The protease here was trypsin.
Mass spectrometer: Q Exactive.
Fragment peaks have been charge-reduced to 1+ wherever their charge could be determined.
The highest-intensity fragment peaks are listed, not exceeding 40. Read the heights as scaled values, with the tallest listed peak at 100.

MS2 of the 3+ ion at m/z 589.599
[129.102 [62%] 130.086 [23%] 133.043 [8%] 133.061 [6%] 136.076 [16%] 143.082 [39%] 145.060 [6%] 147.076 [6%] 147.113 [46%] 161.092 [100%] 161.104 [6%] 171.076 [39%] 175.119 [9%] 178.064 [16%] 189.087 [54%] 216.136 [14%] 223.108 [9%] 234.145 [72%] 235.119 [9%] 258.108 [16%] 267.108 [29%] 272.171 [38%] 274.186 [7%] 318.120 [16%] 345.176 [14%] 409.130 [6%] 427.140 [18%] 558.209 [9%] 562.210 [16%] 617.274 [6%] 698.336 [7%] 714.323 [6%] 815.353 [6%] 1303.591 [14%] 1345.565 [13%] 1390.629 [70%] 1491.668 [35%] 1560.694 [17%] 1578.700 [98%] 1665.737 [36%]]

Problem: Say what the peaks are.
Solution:
y1-H2O 129.10
y1-NH3 130.09
immonium Y 136.08
y1 147.11
a2 161.09
b2-H2O 171.08
b2 189.09
y2-H2O 216.14
y2 234.15
b3-H2O 258.11
y3-H2O 345.18
y6 698.34
y11 1303.59
y12 1390.63
y13 1491.67
y14-H2O 1560.69
y14 1578.70
y15 1665.74

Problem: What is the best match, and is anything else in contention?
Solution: TSSTSYNRGDSTFESK
Reliability: very high, 99%
Also possible: none

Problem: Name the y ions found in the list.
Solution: y1, y2, y6, y11, y12, y13, y14 and y15.

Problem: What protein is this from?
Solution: Fibrinogen alpha chain (FGA, P02671), residues 584 to 599.